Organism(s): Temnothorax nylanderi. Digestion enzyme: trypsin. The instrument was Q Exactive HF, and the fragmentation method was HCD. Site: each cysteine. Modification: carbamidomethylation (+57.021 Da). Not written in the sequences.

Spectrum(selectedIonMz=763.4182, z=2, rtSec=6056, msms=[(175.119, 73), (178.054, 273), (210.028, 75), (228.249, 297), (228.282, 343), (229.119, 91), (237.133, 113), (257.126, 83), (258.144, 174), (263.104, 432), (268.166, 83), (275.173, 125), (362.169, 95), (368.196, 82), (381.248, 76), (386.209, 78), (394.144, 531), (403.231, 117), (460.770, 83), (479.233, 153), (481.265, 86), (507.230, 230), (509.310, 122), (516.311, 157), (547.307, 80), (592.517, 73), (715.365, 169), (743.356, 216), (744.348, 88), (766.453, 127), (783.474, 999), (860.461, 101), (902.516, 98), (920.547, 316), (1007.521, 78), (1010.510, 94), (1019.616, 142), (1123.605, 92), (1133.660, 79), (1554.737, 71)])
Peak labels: y2+ = 275.173, y3+ = 403.231, y4+ = 516.311, y7+ = 783.474, y8+ = 920.547, y8++ = 460.770, y9+ = 1019.616, b2+ = 263.104, b3+ = 394.144, b4+ = 507.230, b6+ = 743.356, b9+ = 1010.510, b10+ = 1123.605, y2-NH3+ = 258.144, y3-NH3+ = 386.209, y7-NH3+ = 766.453, a4+ = 479.233, a6+ = 715.365, internal VH = 237.133, internal QQ = 257.126, internal PAV = 268.166, internal PAVL = 381.248, internal PAVLQ = 509.310
Call: FDMIVHPAVLQQK
Est. probability: 99%
Close rivals: none found
Modified residues: none | Matched intensity: 69% | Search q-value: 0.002 | Termini: one end was not made by the enzyme